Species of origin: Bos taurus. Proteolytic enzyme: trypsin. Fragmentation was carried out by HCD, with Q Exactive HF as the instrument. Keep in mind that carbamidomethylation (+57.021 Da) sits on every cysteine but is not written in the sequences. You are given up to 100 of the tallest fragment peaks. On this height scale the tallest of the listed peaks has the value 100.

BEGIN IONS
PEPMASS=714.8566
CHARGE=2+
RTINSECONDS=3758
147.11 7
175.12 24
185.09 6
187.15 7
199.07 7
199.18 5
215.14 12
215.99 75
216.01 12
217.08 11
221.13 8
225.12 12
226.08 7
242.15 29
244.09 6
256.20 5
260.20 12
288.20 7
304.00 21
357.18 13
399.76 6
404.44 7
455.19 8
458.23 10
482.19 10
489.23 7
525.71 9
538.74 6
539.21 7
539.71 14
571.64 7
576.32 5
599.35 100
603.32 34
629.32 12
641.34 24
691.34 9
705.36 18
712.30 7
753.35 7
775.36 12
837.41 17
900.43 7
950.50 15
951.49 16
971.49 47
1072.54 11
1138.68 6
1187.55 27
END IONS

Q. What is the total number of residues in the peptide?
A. 13 amino acid residues.

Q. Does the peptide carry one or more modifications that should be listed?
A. No modifications to list.

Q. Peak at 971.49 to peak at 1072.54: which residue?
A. The interval measures 101.05 and matches threonine (T), residue mass 101.05.

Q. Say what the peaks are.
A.
m/z 147.11: y1
m/z 225.12: b2-17
m/z 242.15: b2
m/z 260.20: y2
m/z 357.18: b3
m/z 458.23: b4
m/z 603.32: y5
m/z 775.36: y7
m/z 971.49: y9
m/z 1072.54: y10
m/z 1187.55: y11

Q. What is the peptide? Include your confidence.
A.
#1 LQDTPVGDPMDLK (prob. 0.99)

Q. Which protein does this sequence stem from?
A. Polyamine-transporting ATPase 13A2 (ATP13A2, F1MF00), residues 557 to 569.

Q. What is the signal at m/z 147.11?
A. The annotation at m/z 147.11 is y1, which stands for the last residue (K), charge 1+.

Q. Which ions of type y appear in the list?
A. y1, y2, y5, y7, y9, y10 and y11.